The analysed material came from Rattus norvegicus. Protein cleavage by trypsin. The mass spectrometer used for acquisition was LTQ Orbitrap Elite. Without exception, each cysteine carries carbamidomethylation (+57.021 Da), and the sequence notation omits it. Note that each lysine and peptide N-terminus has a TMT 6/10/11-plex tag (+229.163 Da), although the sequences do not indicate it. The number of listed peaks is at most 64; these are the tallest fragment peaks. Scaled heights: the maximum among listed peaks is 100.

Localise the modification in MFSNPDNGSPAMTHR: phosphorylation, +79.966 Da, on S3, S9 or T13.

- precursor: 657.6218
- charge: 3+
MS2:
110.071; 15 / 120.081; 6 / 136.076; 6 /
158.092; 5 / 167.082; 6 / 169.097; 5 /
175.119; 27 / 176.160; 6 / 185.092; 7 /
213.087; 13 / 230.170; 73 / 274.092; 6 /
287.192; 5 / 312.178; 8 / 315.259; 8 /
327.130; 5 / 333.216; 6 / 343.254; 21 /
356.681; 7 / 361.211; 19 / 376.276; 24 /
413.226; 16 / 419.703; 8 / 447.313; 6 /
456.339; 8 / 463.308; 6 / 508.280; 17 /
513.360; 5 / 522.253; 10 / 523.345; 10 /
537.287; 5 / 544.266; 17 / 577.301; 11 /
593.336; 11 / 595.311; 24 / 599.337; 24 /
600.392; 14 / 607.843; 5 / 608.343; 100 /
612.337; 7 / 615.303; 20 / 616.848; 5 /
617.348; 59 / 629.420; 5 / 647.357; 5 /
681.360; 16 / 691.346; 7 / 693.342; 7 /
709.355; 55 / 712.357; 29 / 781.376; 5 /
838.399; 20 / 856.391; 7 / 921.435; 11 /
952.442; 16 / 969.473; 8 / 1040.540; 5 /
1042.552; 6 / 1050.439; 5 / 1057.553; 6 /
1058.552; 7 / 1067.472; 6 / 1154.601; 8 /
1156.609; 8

The residue carrying it is S9: MFSNPDNGS(+79.97)PAMTHR. The signal assigned to y4 at 544.266, y5 at 615.303 and y6 at 712.357 is compatible with S9 and not with T13. The modification must be on S9, not on S3, to fit b3 at 595.311, b4 at 709.355 and b6 at 921.435.

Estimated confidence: near certain
Interpreted peaks: 175.119: y1 | 312.178: y2 | 413.226: y3 | 544.266: y4 | 615.303: y5 | 712.357: y6 | 356.681: y6++ | 361.211: b1 | 508.280: b2 | 595.311: b3 | 709.355: b4 | 921.435: b6 | 158.092: y1-NH3 | 781.376: y7-H3PO4 | 838.399: y8-H3PO4 | 419.703: y8-H3PO4++ | 952.442: y9-H3PO4 | 1067.472: y10-H3PO4 | 577.301: b3-H2O | 691.346: b4-H2O | 333.216: a1 | 681.360: a4 | 327.130: int. NPD | 110.071: H immonium | 120.081: F immonium | 230.170: whole tag